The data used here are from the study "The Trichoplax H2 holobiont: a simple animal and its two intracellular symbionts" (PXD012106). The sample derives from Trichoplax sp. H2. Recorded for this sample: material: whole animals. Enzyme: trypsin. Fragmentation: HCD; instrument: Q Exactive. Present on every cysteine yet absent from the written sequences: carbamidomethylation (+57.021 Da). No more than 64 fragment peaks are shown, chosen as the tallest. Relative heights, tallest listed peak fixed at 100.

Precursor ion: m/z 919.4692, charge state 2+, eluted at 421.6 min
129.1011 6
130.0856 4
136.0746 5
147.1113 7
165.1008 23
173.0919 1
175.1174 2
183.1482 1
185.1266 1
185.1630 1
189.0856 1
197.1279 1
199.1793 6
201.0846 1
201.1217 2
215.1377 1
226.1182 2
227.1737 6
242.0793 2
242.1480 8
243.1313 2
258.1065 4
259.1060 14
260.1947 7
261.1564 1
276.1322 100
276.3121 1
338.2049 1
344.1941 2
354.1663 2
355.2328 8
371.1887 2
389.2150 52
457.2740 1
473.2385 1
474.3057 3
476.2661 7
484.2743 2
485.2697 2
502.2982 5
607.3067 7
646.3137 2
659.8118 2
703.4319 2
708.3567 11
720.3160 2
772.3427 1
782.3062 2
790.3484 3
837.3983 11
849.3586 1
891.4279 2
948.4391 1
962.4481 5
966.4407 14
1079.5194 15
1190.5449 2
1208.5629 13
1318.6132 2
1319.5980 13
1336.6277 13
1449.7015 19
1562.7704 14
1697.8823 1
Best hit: FQLLQELEETMSELK [firm]
Modified residues: none | Chemical formula: C81H132N18O28S | Mass error: +3.2 ppm | Matched intensity: 79% | Backbone bonds with an ion: 12 of 14 | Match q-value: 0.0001 | Protein: Uncharacterized protein (TRIADDRAFT_57387, B3RZB0) | Stretches of unproven order: F1-Q2, S12-E13
Peak identities: 129.1011 [y(1)-18], 130.0856 [y(1)-17], 147.1113 [y(1)], 199.1793 [int(LL-28)], 215.1377 [int(EL-28)], 227.1737 [int(LL)], 242.1480 [int(QL)], 243.1313 [int(EL)], 258.1065 [int(QE)], 259.1060 [b(2)-17], 260.1947 [y(2)], 276.1322 [b(2)], 355.2328 [int(QLL)], 371.1887 [int(LQE)], 389.2150 [b(3)], 474.3057 [a(4)], 476.2661 [y(4)], 484.2743 [int(LLQE)], 485.2697 [b(4)-17], 502.2982 [b(4)], 607.3067 [y(5)], 659.8118 [y(11)-18^2], 708.3567 [y(6)], 837.3983 [y(7)], 966.4407 [y(8)], 1079.5194 [y(9)], 1190.5449 [y(10)-18], 1208.5629 [y(10)], 1318.6132 [y(11)-18], 1319.5980 [y(11)-17], 1336.6277 [y(11)], 1562.7704 [y(13)]